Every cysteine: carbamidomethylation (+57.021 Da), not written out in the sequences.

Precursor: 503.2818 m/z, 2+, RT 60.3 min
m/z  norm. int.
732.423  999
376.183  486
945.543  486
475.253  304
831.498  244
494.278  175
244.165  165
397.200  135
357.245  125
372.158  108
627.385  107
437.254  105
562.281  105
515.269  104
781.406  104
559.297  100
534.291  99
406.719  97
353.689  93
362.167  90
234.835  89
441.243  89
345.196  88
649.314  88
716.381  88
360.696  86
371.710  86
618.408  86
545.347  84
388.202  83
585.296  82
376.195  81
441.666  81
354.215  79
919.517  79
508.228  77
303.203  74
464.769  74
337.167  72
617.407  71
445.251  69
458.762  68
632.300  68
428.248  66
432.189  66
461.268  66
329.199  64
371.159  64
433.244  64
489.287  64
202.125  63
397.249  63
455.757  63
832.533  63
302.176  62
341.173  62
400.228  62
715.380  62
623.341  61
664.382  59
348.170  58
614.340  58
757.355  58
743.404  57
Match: SSVDLFLPK
Probability correct: 98%
PTMs: none
Elemental formula: C47H76N10O14
Bond coverage: 5 of 8
Precursor neutral mass: 1004.549 Da
Order taken from the database: L5-F6, P8-K9
Matched peaks: y2 (244.165), y3 (357.245), b4-H2O (371.159), DLF internal (376.183), VDLF internal (475.253), precursor-H2O^2+ (494.278), y5 (617.407), b6 (649.314), y6 (732.423), y7 (831.498)

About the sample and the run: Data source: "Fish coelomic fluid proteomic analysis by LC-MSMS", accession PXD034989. Cleavage enzyme: trypsin. Mass spectrometer: timsTOF Pro.